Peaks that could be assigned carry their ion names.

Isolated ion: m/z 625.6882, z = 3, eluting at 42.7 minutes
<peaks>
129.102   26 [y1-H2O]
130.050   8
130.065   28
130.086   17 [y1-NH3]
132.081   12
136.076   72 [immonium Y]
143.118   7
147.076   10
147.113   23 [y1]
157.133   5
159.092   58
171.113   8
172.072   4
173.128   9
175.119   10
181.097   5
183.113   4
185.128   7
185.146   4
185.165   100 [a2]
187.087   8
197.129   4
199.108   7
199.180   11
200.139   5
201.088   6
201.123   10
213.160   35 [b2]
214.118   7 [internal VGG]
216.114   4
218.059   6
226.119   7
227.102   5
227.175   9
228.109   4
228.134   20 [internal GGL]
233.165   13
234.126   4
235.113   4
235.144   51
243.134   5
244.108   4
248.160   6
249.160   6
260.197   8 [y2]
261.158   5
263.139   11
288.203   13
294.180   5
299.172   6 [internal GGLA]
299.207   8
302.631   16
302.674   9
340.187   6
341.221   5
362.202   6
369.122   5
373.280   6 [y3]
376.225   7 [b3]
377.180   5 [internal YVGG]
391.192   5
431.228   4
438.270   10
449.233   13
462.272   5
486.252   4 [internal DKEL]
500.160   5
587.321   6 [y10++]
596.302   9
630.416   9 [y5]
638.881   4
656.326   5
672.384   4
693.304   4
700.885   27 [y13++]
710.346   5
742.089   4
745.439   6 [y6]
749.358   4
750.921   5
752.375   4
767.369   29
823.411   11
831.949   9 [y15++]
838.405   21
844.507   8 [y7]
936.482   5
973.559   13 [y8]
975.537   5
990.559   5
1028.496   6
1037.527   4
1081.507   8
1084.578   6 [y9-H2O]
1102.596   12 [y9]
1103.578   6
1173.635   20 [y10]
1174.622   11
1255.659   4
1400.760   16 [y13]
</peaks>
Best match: VIYVGGLAEEVDKELLK (0.99)
PTMs: none
Chemical formula: C86H143N19O27
Monoisotopic mass: 1874.0401 Da
Bond coverage: 12 of 16
Source protein: Peptidyl-prolyl cis-trans isomerase E (A0A068Y3Z6)
Position in protein: 40-56
Measured neutral mass: 1874.043 Da
Order not fixed by the main ion series: V1-I2, G5-L7, K13-E14
Apparently also in the isolation window: ISVGC[Carbamidomethyl]MFGWAGNFSNTK, charge 3, m/z 625.96; its peaks: b2 201.123; y2 248.160; y3 362.202; y4 449.233; y5 596.302; y6 710.346; y7 767.369; y8 838.405; y10 1081.507

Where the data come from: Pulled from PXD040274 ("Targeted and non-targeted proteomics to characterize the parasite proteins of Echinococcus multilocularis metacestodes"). Species of origin: Echinococcus multilocularis. Conditions of this sample: material: metacestode vesicle tissue; method: nanoLC C18, Q Exactive, data-dependent label-free. Digestion: trypsin. For these spectra the fragmentation method was HCD.